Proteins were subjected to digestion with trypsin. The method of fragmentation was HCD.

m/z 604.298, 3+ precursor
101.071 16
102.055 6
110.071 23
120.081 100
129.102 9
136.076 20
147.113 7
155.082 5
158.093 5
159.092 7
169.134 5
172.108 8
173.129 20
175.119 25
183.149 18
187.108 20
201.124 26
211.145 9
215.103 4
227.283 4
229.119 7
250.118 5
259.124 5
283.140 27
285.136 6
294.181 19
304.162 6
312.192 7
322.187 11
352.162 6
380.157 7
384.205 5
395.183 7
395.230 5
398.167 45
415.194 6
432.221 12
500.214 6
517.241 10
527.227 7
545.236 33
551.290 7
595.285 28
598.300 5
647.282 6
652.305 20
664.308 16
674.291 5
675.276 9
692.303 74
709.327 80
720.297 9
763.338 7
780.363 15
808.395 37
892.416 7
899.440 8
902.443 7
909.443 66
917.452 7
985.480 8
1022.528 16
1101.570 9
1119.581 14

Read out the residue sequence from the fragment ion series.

The precursor at m/z 604.298, charge 3+, has a neutral mass of 1809.872 Da.

y ions, from the C-terminus, starting at water plus a proton (19.018):
y1 175.119: +156.101 = R
y2 304.162: +129.043 = E
y3 432.221: +128.059 = Q
y4 595.285: +163.064 = Y
y5 709.327: +114.042 = N
y6 808.395: +99.068 = V
y7 909.443: +101.048 = T
y8 1022.528: +113.085 = L/I
y9 1119.581: +97.053 = P
Gap from the last y ion to MH+: 691.30 = residues not identified by this step

The b ladder begins at 1.007 (a proton) and is read from the N-terminus:
b2 155.082: +154.075 = a gap (could be G + P, in either order)
b3 283.140: +128.058 = Q
b4 398.167: +115.027 = D
b5 545.236: +147.069 = F
b6 692.303: +147.067 = F
b8 902.443: +210.140 = a gap (could be L/I + P, in either order)

Putting the steps together: <gap 154.075>QDFFPLTVNYQER. This is not a full sequence. Read L as L or I.

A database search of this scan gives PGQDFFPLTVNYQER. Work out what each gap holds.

The gap of 154.075 is PG, calculated 154.074.
Peptide mass: 1809.869 Da (calculated).

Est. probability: 0.99
What each peak is:
101.07	immonium Q
102.06	immonium E
120.08	immonium F
136.08	immonium Y
155.08	b2
158.09	y1-NH3
173.13	TV-CO internal
175.12	y1
183.15	PL-CO internal
201.12	TV internal
211.15	PL internal
283.14	b3
294.18	PLT-H2O internal
304.16	y2
312.19	PLT internal
380.16	b4-H2O
398.17	b4
415.19	y3-NH3
432.22	y3
517.24	a5
527.23	b5-H2O
545.24	b5
551.29	y9-H2O++
595.29	y4
598.30	precursor-H2O+++
664.31	a6
674.29	b6-H2O
675.28	b6-NH3
692.30	b6
709.33	y5
808.40	y6
892.42	y7-NH3
902.44	b8
909.44	y7
985.48	b9-H2O
1022.53	y8
1101.57	y9-H2O
1119.58	y9